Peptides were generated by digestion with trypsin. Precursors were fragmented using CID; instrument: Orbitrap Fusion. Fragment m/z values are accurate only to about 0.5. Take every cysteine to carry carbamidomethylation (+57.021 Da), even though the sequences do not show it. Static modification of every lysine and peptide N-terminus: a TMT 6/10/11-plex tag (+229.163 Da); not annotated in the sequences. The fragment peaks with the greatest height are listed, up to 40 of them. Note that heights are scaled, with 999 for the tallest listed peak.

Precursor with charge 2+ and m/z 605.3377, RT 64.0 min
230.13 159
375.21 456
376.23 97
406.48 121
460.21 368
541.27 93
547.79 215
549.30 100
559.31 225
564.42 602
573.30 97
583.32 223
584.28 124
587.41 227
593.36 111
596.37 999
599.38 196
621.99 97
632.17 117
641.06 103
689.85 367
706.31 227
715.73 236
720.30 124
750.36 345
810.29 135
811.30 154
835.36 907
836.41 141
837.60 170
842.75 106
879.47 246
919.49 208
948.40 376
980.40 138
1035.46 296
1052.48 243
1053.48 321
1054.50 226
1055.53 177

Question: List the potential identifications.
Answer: TEVFEISR (0.99)

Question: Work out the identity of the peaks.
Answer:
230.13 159 n/a
375.21 456 y3
376.23 97 y3+i
406.48 121 n/a
460.21 368 b2
541.27 93 b3-H2O
547.79 215 n/a
549.30 100 n/a
559.31 225 b3
564.42 602 n/a
573.30 97 n/a
583.32 223 n/a
584.28 124 n/a
587.41 227 n/a
593.36 111 n/a
596.37 999 prec-H2O²⁺
599.38 196 n/a
621.99 97 n/a
632.17 117 n/a
641.06 103 n/a
689.85 367 n/a
706.31 227 b4
715.73 236 n/a
720.30 124 n/a
750.36 345 y6
810.29 135 n/a
811.30 154 n/a
835.36 907 b5
836.41 141 b5+i
837.60 170 n/a
842.75 106 n/a
879.47 246 y7
919.49 208 n/a
948.40 376 b6
980.40 138 n/a
1035.46 296 b7
1052.48 243 n/a
1053.48 321 n/a
1054.50 226 n/a
1055.53 177 n/a

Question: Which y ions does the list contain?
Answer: y3, y6 and y7.

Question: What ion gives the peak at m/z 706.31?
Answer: For m/z 706.31, the assignment is b4: the first 4 residues (TEVF), charge 1+.